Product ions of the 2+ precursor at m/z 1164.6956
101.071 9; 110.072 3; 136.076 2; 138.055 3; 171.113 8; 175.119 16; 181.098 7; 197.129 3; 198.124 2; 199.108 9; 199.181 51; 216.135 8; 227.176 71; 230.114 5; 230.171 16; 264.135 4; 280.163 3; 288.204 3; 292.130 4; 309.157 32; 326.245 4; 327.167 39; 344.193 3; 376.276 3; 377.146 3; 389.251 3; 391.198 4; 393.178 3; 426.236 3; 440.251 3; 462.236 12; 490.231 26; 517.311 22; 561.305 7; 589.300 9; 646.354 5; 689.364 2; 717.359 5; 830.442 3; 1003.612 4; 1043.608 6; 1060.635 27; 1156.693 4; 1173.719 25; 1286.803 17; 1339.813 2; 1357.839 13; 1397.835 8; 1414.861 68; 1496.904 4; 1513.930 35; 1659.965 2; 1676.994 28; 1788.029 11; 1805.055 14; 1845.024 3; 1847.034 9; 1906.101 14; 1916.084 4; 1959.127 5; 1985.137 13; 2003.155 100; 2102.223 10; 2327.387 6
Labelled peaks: 175.119 y1 +R, 288.204 y2 +I, 389.251 y3 +T, 517.311 y5 +GA, 646.354 y6 +E, 1003.612 y7 +K[+229.1629], 1060.635 y8 +G, 1173.719 y9 +I, 1286.803 y10 +I, 1357.839 y11 +A, 1414.861 y12 +G, 1513.930 y13 +V, 1676.994 y14 +Y, 1805.055 y15 +Q, 1906.101 y16 +T, 2003.155 y17 +P, 2102.223 y18 +V, 227.176 b2 +LL, 326.245 b3 +V, 1043.608 y8-NH3, 1156.693 y9-NH3, 1397.835 y12-NH3, 1496.904 y13-NH3, 1659.965 y14-NH3, 1788.029 y15-NH3, 1985.137 y17-H2O, 199.181 a2, 171.113 int(IG), 181.098 int(PT-H2O), 197.129 int(VP), 199.108 int(PT), 230.114 int(TQ), 264.135 int(QY-CO), 292.130 int(QY), 309.157 int(PTQ-H2O), 327.167 int(PTQ), 391.198 int(QYV), 393.178 int(TQY), 426.236 int(VPTQ), 490.231 int(PTQY), 589.300 int(PTQYV), 101.071 imm Q, 136.076 imm Y, 230.171 intact tag
Best candidate: LLVPTQYVGAIIGK[+229.1629]EGATIR
Chance of being right: 99%
Other candidates: -
Modified residues: a TMT 6/10/11-plex tag on K14
Monoisotopic mass: 2327.3780 Da
Intensity explained: 90%
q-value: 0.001
Source protein: Insulin-like growth factor 2 mRNA-binding protein 1 (IGF2BP1, Q9NZI8)
Residues: 200-219
Taxon: Homo sapiens
Residues the ladder does not order: G16-A17

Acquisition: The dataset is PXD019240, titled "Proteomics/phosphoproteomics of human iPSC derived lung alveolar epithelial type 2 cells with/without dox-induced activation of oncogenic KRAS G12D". The material is from Homo sapiens. Experimental condition: strain: iPSC line with NKX2-1 GFP and SFTPC tdTomato reporters; material: iPSC-derived alveolar epithelial type 2 cells; genotype: doxycycline-inducible KRAS G12D in AAVS1; extract: whole proteome; tmt mix: doxycycline vs vehicle. Cleavage enzyme: trypsin. Analysis was carried out on Q Exactive HF-X. The software merged each recognised isotope cluster into one peak at charge 1.